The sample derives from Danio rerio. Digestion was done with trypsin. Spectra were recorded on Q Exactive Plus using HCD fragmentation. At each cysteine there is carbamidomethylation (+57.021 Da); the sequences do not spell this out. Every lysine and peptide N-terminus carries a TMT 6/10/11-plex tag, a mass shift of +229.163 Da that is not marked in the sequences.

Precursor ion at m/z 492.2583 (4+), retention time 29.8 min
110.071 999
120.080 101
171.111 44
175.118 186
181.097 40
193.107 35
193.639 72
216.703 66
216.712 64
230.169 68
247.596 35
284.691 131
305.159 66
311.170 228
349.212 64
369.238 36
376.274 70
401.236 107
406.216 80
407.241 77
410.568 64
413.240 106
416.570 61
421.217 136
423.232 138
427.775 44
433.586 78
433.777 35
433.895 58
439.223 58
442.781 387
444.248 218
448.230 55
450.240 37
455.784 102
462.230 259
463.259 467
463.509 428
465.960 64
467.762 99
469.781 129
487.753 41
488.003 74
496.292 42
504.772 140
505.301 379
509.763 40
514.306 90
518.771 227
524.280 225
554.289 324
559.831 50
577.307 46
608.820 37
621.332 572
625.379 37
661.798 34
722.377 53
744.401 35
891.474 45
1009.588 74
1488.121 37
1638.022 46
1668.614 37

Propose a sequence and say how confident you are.
RLS[+79.9663]EQLAHTPTTFR - almost certain

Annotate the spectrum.
H immonium: 110.071
F immonium: 120.080
y1: 175.118
b1++: 193.639
whole tag: 230.169
b3-H3PO4++: 284.691
y2-NH3: 305.159
y5++: 311.170
b4-H3PO4++: 349.212
b5-H3PO4++: 413.240
y7-H2O++: 421.217
y3: 423.232
int(QLAH): 450.240
b5++: 462.230
parent-H3PO4++++: 467.762
b6-H3PO4++: 469.781
parent-H2O++++: 487.753
parent-NH3++++: 488.003
b7-H3PO4++: 505.301
b6-H2O++: 509.763
b6++: 518.771
y4: 524.280
b7++: 554.289
y10-H2O++: 577.307
y5: 621.332
y6: 722.377
b7-H3PO4: 1009.588

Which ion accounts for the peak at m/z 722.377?
You are looking at y6 at m/z 722.377, which corresponds to the last 6 residues (TPTTFR), charge 1+.

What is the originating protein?
Phosphatidylinositol 4-kinase beta (pi4kb, Q49GP3), residues 528 to 541.